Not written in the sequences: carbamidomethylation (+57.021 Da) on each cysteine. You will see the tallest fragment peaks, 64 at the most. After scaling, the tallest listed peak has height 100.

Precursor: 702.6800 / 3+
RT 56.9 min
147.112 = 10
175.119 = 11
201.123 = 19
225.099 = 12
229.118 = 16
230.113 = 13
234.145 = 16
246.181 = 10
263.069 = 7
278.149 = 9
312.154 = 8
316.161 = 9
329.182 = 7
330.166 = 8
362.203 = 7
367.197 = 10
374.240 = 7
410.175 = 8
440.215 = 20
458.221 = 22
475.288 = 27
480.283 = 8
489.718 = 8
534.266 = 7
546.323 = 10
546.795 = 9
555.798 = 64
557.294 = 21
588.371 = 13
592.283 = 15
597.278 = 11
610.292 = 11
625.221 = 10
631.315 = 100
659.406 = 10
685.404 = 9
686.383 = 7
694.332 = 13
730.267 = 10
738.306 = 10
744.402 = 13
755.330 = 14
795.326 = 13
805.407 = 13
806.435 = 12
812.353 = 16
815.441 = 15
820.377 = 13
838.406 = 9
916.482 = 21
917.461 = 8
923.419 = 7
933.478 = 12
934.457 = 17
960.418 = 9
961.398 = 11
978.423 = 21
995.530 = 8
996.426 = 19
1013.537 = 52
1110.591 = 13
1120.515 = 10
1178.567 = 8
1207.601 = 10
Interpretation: QSSHSDLGPSPPTALPSSANR (high)
Mass error: +2.1 ppm
Bond coverage: 10 of 20
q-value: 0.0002
Protein: Cortactin-binding protein 2 (Cttnbp2, B9EJA2)
Protein positions: 358-378
Protein's organism: Mus musculus
Observed mass: 2105.018 Da
Order not shown by the fragments: Q1-L7, P9-S10, S17-N20
Identified fragments:
y1 175.119
internal DL-CO 201.123
internal DL 229.118
y6++ 316.161
internal PPTA 367.197
internal PPTAL 480.283
b10-H2O++ 489.718
y5 534.266
y11-H2O++ 546.795
y11++ 555.798
b6-NH3 625.221
y6 631.315
b7-NH3 738.306
y7 744.402
b7 755.330
b8-NH3 795.326
b8 812.353
y8 815.441
y9 916.482
b10-H2O 978.423
y10-H2O 995.530
b10 996.426
y10 1013.537
y11 1110.591
Apparently also in the isolation window: SHNASIIDM(ox)GEESENQLSK (3+, m/z 702.32): y1 147.112, b2 225.099, y2 234.145, b4 410.175, y4 475.288, b6 610.292, y7 805.407, b8 838.406, y10 1120.515

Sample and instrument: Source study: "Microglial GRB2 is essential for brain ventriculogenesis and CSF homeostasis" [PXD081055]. The biological material was derived from Mus musculus. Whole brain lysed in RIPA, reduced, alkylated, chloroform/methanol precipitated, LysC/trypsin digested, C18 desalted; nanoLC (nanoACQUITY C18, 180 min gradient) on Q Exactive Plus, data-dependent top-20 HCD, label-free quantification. Recorded for this sample: material: whole brain; genotype: wild type (Grb2 fl/fl control). The digesting enzyme was trypsin. Fragment spectra were generated by HCD and measured on Q Exactive Plus.